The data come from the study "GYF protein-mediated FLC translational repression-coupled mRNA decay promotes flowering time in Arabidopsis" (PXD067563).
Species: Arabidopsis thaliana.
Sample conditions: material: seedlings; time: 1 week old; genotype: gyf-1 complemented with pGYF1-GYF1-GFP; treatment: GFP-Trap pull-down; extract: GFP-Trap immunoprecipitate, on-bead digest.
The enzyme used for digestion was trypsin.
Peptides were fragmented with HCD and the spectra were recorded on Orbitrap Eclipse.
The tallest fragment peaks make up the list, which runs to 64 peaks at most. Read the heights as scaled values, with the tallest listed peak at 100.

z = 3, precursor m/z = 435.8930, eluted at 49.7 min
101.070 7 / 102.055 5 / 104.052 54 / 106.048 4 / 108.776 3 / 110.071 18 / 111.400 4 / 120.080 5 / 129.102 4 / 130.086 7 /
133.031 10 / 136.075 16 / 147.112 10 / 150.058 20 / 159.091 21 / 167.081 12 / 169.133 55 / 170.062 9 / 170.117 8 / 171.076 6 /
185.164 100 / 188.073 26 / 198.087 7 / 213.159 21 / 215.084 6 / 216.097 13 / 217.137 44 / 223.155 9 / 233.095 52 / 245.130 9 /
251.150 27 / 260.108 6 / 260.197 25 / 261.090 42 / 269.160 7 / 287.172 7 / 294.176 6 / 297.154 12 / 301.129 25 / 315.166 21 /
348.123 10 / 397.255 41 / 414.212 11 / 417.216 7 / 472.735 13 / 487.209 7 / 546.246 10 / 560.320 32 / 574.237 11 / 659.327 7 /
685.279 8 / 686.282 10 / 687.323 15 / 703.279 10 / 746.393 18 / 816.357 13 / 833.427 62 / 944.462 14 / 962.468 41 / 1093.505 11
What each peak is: 147.11 is y1; 260.20 is y2; 397.26 is y3; 560.32 is y4; 746.39 is y5; 833.43 is y6; 417.22 is y6^2+; 962.47 is y7; 1093.51 is y8; 213.16 is b2; 129.10 is y1-18; 130.09 is y1-17; 944.46 is y7-18; 472.74 is y7-18^2+; 185.16 is a2; 217.14 is int LM-28; 223.16 is int HL-28; 233.10 is int ME-28; 245.13 is int LM; 251.15 is int HL; 261.09 is int ME; 301.13 is int YH; 348.12 is int MES; 414.21 is int YHL; 487.21 is int WYH; 574.24 is int SWYH; 102.06 is imm E; 104.05 is imm M; 110.07 is imm H; 136.08 is imm Y; 159.09 is imm W
Peptide: VLMESWYHLK
Match probability: 99%
Mods: none
Elemental formula: C62H92N14O15S
Monoisotopic mass: 1304.6587 Da
Explained intensity: 70%
Precursor neutral mass: 1304.657 Da
Stretches of unproven order: V1-L2